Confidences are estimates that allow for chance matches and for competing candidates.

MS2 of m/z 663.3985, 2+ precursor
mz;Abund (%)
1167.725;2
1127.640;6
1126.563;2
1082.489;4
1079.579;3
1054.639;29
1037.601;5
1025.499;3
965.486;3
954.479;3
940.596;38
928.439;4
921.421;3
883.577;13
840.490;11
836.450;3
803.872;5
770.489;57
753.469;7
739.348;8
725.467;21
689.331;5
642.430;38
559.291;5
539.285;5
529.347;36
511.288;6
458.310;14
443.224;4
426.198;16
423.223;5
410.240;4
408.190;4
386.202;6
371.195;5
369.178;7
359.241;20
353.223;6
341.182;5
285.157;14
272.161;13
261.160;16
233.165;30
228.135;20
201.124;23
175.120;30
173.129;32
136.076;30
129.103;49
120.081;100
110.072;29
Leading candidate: TGLNGLQLAVLAR
Match probability: 99%
PTMs: none | Molecular formula: C58H104N18O17 | Bond coverage: 10 of 12 | Species: Mus musculus | Neutral mass: 1324.782 Da | Residues whose order the peaks leave open: T1-G2, L11-A12
Annotated peaks: 175.120 (y(1)+), 228.135 (internal LN), 272.161 (b(3)+), 285.157 (internal GLN), 359.241 (y(3)+), 369.178 (b(4)-NH3+), 386.202 (b(4)+), 426.198 (b(5)-NH3+), 443.224 (b(5)+), 458.310 (y(4)+), 529.347 (y(5)+), 539.285 (b(6)-NH3+), 642.430 (y(6)+), 753.469 (y(7)-NH3+), 770.489 (y(7)+), 883.577 (y(8)+), 940.596 (y(9)+), 1054.639 (y(10)+), 1167.725 (y(11)+)

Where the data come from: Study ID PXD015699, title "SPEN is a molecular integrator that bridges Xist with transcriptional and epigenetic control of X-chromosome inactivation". The sample under study is from Mus musculus. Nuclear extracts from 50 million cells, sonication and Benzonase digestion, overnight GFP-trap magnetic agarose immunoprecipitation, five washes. The sample: material: nuclear extract; extract: GFP-trap immunoprecipitate. Proteins were proteolysed with trypsin. Acquisition details: instrument Q Exactive HF-X, fragmentation HCD.